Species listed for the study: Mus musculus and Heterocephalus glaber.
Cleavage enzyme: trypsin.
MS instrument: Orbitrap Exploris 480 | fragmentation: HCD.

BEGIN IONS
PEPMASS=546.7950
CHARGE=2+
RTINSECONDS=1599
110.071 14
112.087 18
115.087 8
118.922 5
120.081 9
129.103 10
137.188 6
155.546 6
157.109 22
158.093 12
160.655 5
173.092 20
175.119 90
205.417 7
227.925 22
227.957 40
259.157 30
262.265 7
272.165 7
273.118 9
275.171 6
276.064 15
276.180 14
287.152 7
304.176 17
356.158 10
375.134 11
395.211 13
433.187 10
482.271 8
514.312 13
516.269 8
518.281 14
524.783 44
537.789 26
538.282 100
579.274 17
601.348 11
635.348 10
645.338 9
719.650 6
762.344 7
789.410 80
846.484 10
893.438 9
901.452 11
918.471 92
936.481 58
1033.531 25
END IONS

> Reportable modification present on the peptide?
None to report.

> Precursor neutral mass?
Taking the proton mass 1.00728 off the m/z and then multiplying by 2 gives 1091.575 Da.

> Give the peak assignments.
112.09 (imm(R-NH3)), 120.08 (imm(F)), 157.11 (y1-H2O), 158.09 (y1-NH3), 175.12 (y1), 273.12 (y2-NH3), 276.18 (a2), 287.15 (b2-NH3), 304.18 (b2), 395.21 (y7²⁺), 514.31 (b4), 537.79 (prec-H2O²⁺), 538.28 (prec-NH3²⁺), 579.27 (y5), 601.35 (b5), 789.41 (y7), 901.45 (b8-NH3), 918.47 (b8), 936.48 (y8)

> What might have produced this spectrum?
RFPLSTTDR [99%]

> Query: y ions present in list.
y1, y5, y7 and y8.

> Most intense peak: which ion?
m/z 538.282 is identified as prec-NH3²⁺, representing the whole peptide after loss of ammonia.

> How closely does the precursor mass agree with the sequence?
theoretical_mz=546.7935; error=+2.8 ppm.